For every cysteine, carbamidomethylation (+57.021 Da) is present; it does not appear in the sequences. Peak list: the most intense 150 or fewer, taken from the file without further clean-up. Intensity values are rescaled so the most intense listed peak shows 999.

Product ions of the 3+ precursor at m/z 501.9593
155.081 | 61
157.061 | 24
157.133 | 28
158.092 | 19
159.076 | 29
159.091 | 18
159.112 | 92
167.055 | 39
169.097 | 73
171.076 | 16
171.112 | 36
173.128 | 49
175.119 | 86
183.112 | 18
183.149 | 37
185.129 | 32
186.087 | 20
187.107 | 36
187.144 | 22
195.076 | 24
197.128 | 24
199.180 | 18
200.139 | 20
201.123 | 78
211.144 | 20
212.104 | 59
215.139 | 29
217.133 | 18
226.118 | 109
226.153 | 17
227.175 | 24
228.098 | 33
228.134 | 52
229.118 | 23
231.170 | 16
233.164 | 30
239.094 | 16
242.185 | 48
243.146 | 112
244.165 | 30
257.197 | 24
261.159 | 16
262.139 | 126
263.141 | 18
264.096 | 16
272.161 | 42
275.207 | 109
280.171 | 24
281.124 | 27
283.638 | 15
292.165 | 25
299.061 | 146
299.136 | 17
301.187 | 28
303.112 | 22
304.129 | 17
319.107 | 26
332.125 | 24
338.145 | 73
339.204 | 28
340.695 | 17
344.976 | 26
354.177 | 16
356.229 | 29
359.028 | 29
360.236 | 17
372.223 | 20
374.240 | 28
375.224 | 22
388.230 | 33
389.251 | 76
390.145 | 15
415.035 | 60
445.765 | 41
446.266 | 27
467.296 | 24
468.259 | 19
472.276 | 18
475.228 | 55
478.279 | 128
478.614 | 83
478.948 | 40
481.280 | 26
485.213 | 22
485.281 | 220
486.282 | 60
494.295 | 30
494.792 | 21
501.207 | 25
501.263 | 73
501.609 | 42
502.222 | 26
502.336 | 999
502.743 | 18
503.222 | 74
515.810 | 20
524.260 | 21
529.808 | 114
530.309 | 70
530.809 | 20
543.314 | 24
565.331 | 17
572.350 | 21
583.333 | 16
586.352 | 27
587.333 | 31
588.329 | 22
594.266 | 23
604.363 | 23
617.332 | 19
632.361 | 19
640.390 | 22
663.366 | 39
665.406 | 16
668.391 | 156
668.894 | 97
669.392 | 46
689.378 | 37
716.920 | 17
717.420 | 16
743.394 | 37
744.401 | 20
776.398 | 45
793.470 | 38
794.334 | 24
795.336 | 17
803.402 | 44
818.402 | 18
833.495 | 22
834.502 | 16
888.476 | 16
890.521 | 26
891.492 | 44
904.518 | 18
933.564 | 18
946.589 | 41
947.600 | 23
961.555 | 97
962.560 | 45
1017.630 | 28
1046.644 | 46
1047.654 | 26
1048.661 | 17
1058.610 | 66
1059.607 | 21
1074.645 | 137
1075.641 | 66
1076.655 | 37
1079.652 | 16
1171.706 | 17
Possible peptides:
  APGAGAAVRPLPALKD [65%]
Annotated peaks:
y2	262.139
y3	375.224
y5	543.314
y5 2+	272.161
y10	1079.652
y12 2+	604.363
y14 2+	668.391
y15 2+	716.920
y15 3+	478.279
b2	169.097
b3	226.118
b5	354.177
b11	961.555
b11 2+	481.280
b12	1058.610
b12 2+	529.808
b13 2+	565.331
b11-H2O 2+	472.276
a11	933.564
y2 M+1	263.141
y15 3+ M+1	478.614
y15 3+ M+2	478.948
b12 2+ M+1	530.309
b12 2+ M+2	530.809
y14 2+ M+1	668.894
y14 2+ M+2	669.392
y15 2+ M+1	717.420
b11 M+1	962.560
b12 M+1	1059.607

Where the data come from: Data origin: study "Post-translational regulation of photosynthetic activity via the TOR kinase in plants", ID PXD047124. Sample source (organism): Nicotiana benthamiana. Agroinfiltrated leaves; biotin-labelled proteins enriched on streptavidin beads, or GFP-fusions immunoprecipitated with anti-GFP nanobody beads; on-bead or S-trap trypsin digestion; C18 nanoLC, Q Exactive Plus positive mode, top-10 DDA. Sample details: material: leaf; treatment: AZD-8055 (TOR inhibitor); dose: 10 µM. Enzymatic digestion was performed using trypsin. The technique used to fragment the peptides was HCD.